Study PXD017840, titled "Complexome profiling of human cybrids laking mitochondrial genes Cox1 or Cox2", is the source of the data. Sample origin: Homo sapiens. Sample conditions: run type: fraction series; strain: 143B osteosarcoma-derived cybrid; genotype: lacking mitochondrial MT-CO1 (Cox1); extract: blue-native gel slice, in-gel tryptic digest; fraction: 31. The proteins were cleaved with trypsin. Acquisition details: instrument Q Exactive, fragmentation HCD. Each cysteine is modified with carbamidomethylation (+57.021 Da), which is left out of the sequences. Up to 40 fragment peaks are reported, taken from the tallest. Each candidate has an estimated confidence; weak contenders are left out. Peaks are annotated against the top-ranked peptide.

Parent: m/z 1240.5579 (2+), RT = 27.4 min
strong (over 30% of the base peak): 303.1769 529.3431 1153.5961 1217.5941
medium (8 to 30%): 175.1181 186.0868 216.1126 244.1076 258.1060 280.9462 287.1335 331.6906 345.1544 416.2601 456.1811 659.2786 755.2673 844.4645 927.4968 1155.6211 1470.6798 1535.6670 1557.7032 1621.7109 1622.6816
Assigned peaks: 175.1181 -> y1, 303.1769 -> y2, 416.2601 -> y3, 529.3431 -> y4, 844.4645 -> y6, 1217.5941 -> y9, 1621.7109 -> y13, 244.1076 -> b2, 345.1544 -> b3, 659.2786 -> b6, 927.4968 -> y7-CH4SO, 1153.5961 -> y9-CH4SO, 1470.6798 -> y12-CH4SO, 1557.7032 -> y13-CH4SO, 216.1126 -> a2, 186.0868 -> internal GQ, 258.1060 -> internal QE, 287.1335 -> internal TGQ
Suggested sequence: GWTGQESLSDSDPEM(ox)WELLQR
Confidence in the match: near certain, 99%
Alternative assignments: -
PTMs: oxidation on M15
Calculated monoisotopic mass: 2479.0962 Da
Mass error: +2.0 ppm
Organism: Homo sapiens
Measured neutral mass: 2479.101 Da